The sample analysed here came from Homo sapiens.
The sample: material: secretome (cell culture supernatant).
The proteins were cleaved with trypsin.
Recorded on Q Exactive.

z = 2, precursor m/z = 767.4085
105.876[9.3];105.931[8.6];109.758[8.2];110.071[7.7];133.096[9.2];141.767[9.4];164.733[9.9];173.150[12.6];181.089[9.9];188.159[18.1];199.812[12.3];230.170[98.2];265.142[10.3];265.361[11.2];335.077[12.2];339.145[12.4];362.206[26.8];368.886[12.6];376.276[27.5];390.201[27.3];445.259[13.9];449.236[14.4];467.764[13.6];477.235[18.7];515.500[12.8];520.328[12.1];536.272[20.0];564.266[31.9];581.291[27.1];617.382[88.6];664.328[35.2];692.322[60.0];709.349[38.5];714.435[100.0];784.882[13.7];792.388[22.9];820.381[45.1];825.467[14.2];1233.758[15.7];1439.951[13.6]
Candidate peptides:
* [TMT6plex]-C[Carbamidomethyl]SSQQPPGSK[TMT6plex] (99%)
Modifications: a TMT 6/10/11-plex tag on the N-terminus, carbamidomethylation on C1 and a TMT 6/10/11-plex tag on K10; Theoretical neutral mass: 1532.8023 Da; Share of listed intensity explained: 67%; Bond coverage: 8 of 9; Protein: CDK5 regulatory subunit-associated protein 2 (CDK5RAP2, Q96SN8); Precursor neutral mass: 1532.802 Da
Fragment assignments:
714.435	y5
230.170	intact tag
617.382	y4
692.322	b4
820.381	b5
664.328	a4
564.266	b3
376.276	y1
390.201	b1
362.206	a1
792.388	a5
536.272	a3
477.235	b2
449.236	a2
825.467	y6-NH3
520.328	y3